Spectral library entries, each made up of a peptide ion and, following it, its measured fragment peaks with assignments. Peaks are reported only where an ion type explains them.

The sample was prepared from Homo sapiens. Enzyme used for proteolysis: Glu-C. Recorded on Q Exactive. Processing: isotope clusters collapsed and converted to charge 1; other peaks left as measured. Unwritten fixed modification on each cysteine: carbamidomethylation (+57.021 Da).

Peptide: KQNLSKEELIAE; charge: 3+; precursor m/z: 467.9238
101.071,25 = immonium Q;
101.108,15 = a1;
102.055,251 = immonium E;
120.081,89 = b2-18^2+;
130.050,305 = y1-18;
148.060,999 = y1;
157.134,26 = int IA-28;
173.129,20 = int LS-28;
185.129,24 = int IA;
198.124,12 = int SK-18;
199.181,62 = int LI-28;
200.139,13 = int NL-28;
201.087,87 = y2-18;
201.123,16 = int LS;
215.139,36 = int EL-28;
216.134,19 = int SK;
219.098,406 = y2;
227.176,12 = int LI;
228.134,10 = int NL;
231.097,14 = int EE-28;
239.150,45 = b2-18;
240.134,59 = b2-17;
241.082,26 = int EE-18;
243.109,10 = int QN;
243.134,25 = int EL;
257.160,33 = b2;
259.093,41 = int EE;
356.193,19 = int QNL;
371.206,21 = b3;
372.175,21 = int EEL;
456.293,11 = a4;
470.249,13 = b8-18^2+;
484.287,72 = b4;
485.260,10 = int EELI;
553.310,14 = b5-18;
554.292,19 = b5-17;
571.316,76 = b5;
699.415,27 = b6;
810.447,45 = b7-18;
828.459,48 = b7;
929.503,14 = a8;
940.476,18 = b8-17;
957.500,118 = b8;
1042.589,187 = a9;
1052.564,56 = b9-18;
1070.585,195 = b9;
1155.674,131 = a10;
1183.668,17 = b10;
1236.686,21 = b11-18
ID confidence: secure, 99%

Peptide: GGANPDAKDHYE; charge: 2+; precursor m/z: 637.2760
101.071,19 = int GA-28;
102.055,19 = immonium E;
110.071,93 = immonium H;
115.050,55 = b2;
129.066,27 = int GA;
136.076,273 = immonium Y;
148.060,50 = y1;
158.092,33 = a3;
168.076,15 = b3-18;
185.092,25 = int PD-28;
186.087,563 = b3;
200.139,12 = int AK;
212.103,20 = int NP;
213.087,101 = int PD;
225.098,12 = int DH-28;
243.108,51 = int GAN;
253.093,74 = int DH;
272.134,65 = a4;
282.119,14 = b4-18;
283.104,20 = b4-17;
284.123,41 = int PDA;
300.129,208 = b4;
311.123,180 = y2;
380.158,37 = b5-17;
381.674,19 = y6^2+;
412.217,33 = int PDAK;
416.155,35 = int DHY;
448.182,136 = y3;
452.224,26 = int AKDH;
495.182,15 = b6-17;
535.731,11 = y9-18^2+;
544.252,11 = int KDHY;
563.207,92 = y4;
583.247,13 = b7;
664.304,113 = int PDAKDH;
691.304,60 = y5;
744.328,12 = y6-18;
762.341,162 = y6;
826.367,12 = b9;
859.353,23 = y7-18;
877.368,129 = y7;
935.433,81 = a10;
946.399,47 = b10-17;
956.410,134 = y8-18;
963.427,110 = b10;
974.420,999 = y8;
1071.437,73 = y9-17;
1088.463,90 = y9;
1098.498,52 = a11;
1126.488,29 = b11;
1142.473,19 = y10-17;
1273.540,51 = p
ID confidence: secure, 99%

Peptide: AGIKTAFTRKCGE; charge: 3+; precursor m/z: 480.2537
101.071,99 = a2;
101.108,121 = immonium K;
102.055,206 = immonium E;
129.066,95 = b2;
130.050,116 = y1-18;
133.043,35 = immonium C(cam);
148.060,311 = y1;
187.071,45 = y2-18;
205.082,94 = y2;
299.207,689 = int GIK;
365.112,54 = y3;
471.288,51 = b5;
493.208,35 = y4;
542.331,35 = b6;
590.301,73 = y10-18^2+;
750.357,122 = y6;
897.423,274 = y7;
968.462,355 = y8;
1051.491,111 = y9-18;
1069.507,966 = y9;
1180.582,315 = y10-17;
1197.604,999 = y10;
1291.694,40 = b12;
1367.709,566 = y12
ID confidence: secure, 99%